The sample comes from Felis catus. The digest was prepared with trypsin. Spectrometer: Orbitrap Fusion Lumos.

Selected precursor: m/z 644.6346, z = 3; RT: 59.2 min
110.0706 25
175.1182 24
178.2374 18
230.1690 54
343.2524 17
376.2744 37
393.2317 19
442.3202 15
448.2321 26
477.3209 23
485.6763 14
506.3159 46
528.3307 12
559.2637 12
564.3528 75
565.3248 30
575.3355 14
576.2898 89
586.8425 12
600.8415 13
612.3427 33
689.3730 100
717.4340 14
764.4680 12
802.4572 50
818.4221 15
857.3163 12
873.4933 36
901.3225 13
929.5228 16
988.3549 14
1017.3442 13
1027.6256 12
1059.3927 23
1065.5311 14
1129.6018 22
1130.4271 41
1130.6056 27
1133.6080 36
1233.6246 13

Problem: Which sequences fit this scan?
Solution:
1) IC[Carbamidomethyl]GC[Carbamidomethyl]HASDSAALLQC[Carbamidomethyl]LR | 0.99

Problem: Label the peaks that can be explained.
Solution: imm(H) at 110.07, y1 at 175.12, y3 at 448.23, b9-H2O²⁺ at 485.68, y4-NH3 at 559.26, y4 at 576.29, y5 at 689.37, y6 at 802.46, y7 at 873.49, b8 at 901.32, b9 at 988.35, b10 at 1059.39, b11 at 1130.43, y11 at 1233.62

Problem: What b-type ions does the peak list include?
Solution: b8, b9, b10 and b11.